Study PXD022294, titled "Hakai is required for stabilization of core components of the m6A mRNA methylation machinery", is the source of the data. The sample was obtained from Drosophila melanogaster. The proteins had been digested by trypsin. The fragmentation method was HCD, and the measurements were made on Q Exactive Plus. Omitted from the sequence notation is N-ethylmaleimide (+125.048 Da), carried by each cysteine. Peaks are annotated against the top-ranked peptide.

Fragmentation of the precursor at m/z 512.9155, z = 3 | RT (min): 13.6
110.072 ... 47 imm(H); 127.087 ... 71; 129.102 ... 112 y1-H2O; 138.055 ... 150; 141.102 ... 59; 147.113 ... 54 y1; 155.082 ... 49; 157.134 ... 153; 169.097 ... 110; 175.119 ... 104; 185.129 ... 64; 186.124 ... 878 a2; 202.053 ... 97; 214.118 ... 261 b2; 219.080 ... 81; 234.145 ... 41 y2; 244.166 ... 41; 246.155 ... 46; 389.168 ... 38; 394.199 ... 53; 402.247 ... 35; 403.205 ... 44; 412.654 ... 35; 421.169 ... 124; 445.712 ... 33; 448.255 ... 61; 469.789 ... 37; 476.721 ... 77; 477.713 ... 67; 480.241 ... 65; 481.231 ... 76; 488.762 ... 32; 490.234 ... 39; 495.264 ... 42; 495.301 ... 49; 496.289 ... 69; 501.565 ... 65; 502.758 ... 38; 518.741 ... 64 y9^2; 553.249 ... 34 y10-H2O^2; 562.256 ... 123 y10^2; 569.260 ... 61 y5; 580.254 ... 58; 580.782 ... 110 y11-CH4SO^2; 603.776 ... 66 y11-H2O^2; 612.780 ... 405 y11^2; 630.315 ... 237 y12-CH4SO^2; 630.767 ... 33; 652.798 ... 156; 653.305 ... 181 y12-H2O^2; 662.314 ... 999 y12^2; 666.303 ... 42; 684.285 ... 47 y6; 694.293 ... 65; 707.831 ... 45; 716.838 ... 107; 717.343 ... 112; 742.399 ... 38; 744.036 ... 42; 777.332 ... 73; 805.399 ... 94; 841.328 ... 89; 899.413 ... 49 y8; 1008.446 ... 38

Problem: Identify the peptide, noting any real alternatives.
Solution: NVVTSHSKDSM[Oxidation]TSK, near certain, 99%

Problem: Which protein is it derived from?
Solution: Nuclear pore complex protein Nup205 (Nup205, Q8IQV9), residues 1875 to 1888.

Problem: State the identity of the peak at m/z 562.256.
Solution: The peak at m/z 562.256 comes from y10^2, that is, the last 10 residues (SHSKDSMTSK), charge 2+.

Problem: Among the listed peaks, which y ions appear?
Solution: y1, y2, y5, y6, y8, y9, y10, y11 and y12.

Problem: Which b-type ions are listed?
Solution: b2.